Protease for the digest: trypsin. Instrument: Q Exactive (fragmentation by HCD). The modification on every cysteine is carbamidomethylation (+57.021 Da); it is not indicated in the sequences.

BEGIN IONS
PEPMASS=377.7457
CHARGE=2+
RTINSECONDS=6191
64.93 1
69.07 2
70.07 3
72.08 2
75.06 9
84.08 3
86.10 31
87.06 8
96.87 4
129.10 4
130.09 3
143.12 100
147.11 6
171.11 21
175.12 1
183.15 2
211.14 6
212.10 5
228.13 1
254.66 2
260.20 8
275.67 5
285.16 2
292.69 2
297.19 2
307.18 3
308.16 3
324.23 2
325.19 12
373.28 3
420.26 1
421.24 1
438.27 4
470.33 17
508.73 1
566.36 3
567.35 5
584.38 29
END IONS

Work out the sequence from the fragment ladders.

With m/z 377.7457 and charge 2+, the precursor has a neutral mass of 753.477 Da.

The y series is read from the C-terminus and starts from water plus a proton (19.018):
y1 147.11: +128.09 = K
y2 260.20: +113.09 = L/I
y3 373.28: +113.08 = L/I
y4 470.33: +97.05 = P
y5 584.38: +114.05 = N
Subtract the last y ion from the whole peptide (MH+): 170.10 = a gap (could be A + V, or G + L/I, in either order)

b ladder as read from the N-terminus, with a proton (1.007) as the base:
b2 171.11: +170.10 = a gap (could be A + V, or G + L/I, in either order)
b3 285.16: +114.05 = N

These steps get as far as [170.10]NPLLK, leaving the gaps open. Mass does not tell L from I, so L stands for either.

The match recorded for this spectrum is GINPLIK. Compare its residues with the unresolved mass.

170.10: GI, 170.106 by calculation
Peptide mass: 753.475 Da (calculated).

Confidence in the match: 99%
Fragment ions: 143.12 a2 | 86.10 imm. L/I | 584.38 y5 | 171.11 b2 | 470.33 y4 | 325.19 internal INP | 87.06 imm. N | 260.20 y2 | 147.11 y1 | 211.14 internal PL | 212.10 internal NP | 567.35 y5-NH3 | 129.10 y1-H2O | 438.27 internal INPL | 70.07 imm. P | 84.08 imm. K-NH3 | 373.28 y3 | 130.09 y1-NH3 | 285.16 b3 | 324.23 internal PLI | 292.69 y5++ | 183.15 internal PL-CO | 228.13 internal IN